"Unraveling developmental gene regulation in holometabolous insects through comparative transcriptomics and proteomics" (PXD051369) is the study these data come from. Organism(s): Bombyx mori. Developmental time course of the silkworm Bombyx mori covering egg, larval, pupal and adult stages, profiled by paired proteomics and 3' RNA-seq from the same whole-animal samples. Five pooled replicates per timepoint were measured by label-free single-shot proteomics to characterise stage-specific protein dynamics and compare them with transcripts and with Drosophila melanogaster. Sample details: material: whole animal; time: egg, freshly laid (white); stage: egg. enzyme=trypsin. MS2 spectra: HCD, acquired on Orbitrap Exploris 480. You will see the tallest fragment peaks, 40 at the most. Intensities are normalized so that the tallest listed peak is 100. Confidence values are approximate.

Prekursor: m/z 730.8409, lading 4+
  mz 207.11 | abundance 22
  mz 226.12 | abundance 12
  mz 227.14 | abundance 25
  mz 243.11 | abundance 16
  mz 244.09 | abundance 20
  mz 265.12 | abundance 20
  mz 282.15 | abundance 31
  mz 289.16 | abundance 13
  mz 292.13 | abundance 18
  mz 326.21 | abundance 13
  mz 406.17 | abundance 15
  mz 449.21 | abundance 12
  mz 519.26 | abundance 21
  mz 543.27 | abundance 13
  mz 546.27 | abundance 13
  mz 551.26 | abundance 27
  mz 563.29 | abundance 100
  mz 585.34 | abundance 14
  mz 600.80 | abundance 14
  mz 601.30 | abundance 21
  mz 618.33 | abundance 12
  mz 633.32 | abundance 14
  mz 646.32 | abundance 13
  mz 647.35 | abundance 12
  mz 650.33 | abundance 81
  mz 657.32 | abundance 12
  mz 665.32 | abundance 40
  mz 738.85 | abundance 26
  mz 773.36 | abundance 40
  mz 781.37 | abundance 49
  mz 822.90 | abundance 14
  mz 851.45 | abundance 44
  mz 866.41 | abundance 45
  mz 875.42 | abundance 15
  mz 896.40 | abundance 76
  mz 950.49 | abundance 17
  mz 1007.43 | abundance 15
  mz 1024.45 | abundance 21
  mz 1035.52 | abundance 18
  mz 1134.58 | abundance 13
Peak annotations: [(226.12, "internal PQ"), (227.14, "b2"), (244.09, "internal QD"), (282.15, "y4^2"), (292.13, "internal QY"), (326.21, "b3"), (449.21, "y3-17"), (546.27, "y4-17"), (551.26, "b10^2"), (563.29, "y4"), (600.80, "b11^2"), (601.30, "b11^2 isotope"), (650.33, "y5"), (665.32, "b12^2"), (738.85, "b13^2"), (773.36, "b14-18^2"), (781.37, "y6"), (822.90, "b15-18^2"), (866.41, "b16-18^2"), (875.42, "b16^2"), (896.40, "y7"), (1007.43, "y8-17"), (1024.45, "y8")]
Candidate: (+42.01)-AIVM(+15.99)AHAPDHVEFSVSFQDMSPQYR (medium, 65%) or (+42.01)-AIVMAH(+15.99)APDHVEFSVSFQDMSPQYR (very low, 10%) or (+42.01)-AIVMAHAPDH(+15.99)VEFSVSFQDMSPQYR (very low, 10%) or anything else (very low, 15%)
Too few site-determining ions to place the modification firmly.